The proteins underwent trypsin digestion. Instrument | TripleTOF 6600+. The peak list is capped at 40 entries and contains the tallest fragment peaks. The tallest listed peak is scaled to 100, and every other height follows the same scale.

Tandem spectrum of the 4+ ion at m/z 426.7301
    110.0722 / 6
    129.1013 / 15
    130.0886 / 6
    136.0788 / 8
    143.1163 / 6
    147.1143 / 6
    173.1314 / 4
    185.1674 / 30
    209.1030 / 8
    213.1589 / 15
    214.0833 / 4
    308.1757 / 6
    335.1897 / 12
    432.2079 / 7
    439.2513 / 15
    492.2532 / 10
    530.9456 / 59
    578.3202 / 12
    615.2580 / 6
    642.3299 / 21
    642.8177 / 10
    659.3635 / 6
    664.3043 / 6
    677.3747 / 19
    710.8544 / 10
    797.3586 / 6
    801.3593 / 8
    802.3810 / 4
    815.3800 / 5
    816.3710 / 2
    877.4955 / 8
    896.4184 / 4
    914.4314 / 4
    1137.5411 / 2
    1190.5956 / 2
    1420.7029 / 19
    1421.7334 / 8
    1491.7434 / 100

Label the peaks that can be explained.
m/z 110.0722: imm(H)
m/z 129.1013: y1-H2O+
m/z 130.0886: y1-NH3+
m/z 147.1143: y1+
m/z 185.1674: a2+
m/z 209.1030: int(AH)
m/z 213.1589: b2+
m/z 335.1897: y3+
m/z 432.2079: y4-H2O+
m/z 439.2513: y8++
m/z 530.9456: y14+++
m/z 578.3202: y5+
m/z 642.3299: y11++
m/z 659.3635: y6-H2O+
m/z 677.3747: y6+
m/z 710.8544: y12++
m/z 877.4955: y8+
m/z 896.4184: b8-H2O+
m/z 914.4314: b8+
m/z 1420.7029: y12+
m/z 1491.7434: y13+

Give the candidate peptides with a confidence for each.
- LVAHNYESIVKDTSK (confident)

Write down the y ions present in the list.
y1, y3, y5, y6, y8, y11, y12, y13 and y14.

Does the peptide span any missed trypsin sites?
Missed cleavage count: 1; located after K11.